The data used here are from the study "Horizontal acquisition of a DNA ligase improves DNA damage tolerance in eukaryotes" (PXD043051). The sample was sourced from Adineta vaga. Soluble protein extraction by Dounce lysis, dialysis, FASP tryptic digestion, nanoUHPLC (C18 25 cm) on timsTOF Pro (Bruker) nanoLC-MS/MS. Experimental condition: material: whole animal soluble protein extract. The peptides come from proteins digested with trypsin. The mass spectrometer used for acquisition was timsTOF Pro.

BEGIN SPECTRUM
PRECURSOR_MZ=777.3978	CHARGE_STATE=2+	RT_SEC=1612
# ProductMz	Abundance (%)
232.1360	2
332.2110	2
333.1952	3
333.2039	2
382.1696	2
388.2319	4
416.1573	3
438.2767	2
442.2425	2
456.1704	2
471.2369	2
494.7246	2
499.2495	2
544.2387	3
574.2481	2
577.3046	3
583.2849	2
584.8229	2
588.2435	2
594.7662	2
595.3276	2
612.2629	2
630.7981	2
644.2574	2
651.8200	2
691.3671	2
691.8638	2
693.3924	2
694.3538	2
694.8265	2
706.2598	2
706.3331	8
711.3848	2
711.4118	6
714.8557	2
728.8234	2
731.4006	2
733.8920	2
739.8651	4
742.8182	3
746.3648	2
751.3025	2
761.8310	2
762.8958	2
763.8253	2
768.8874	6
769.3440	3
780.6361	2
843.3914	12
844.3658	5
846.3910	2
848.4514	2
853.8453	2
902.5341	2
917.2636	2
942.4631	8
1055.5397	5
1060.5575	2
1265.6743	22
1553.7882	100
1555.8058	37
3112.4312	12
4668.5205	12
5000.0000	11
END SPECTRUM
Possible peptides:
1. SSNPILVHC(+57.02)SAGVGR 99%
Modifications: carbamidomethylation on C9
Mass error: +2.0 ppm
Intensity explained: 53%
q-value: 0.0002
Measured neutral mass: 1552.781 Da
Labelled peaks: 232.1360 (y2); 388.2319 (y4); 706.3331 (y7); 843.3914 (y8); 942.4631 (y9); 1055.5397 (y10); 584.8229 (y11^2); 1265.6743 (y12); 733.8920 (y14^2); 499.2495 (b5); 711.4118 (b7); 848.4514 (b8); 442.2425 (y5-17); 693.3924 (b7-18); 768.8874 (precursor-17^2); 1553.7882 (precursor); 456.1704 (internal-HC(+57.02)SA)